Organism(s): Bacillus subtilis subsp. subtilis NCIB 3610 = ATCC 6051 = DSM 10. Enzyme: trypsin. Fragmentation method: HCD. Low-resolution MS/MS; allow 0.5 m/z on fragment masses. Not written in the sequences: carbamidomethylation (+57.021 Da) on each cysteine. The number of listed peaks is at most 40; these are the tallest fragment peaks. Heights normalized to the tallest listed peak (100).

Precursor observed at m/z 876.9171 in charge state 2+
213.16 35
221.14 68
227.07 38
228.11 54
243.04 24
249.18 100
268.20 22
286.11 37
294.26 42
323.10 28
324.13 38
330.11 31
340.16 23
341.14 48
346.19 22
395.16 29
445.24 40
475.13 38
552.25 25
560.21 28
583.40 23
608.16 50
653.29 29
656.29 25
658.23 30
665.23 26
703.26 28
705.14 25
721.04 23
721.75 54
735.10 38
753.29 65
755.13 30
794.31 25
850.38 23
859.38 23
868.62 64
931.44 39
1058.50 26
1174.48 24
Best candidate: [Gln->pyro-Glu]-QHPELDHLFEETFK
How sure: 99%
PTMs: cyclisation to pyroglutamate on the N-terminus | Precursor mass error: +2.4 ppm | Explained intensity: 33% | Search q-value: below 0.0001 | From protein: SPbeta prophage-derived uncharacterized protein YopQ (yopQ, O34448) | Neutral mass: 1751.820 Da
Peak labels: y2 = 294.26, y3 = 395.16, y5 = 653.29, y9^2+ = 583.40, y12^2+ = 753.29, b2 = 249.18, b3 = 346.19, b4 = 475.13, b6 = 703.26, a2 = 221.14, a5 = 560.21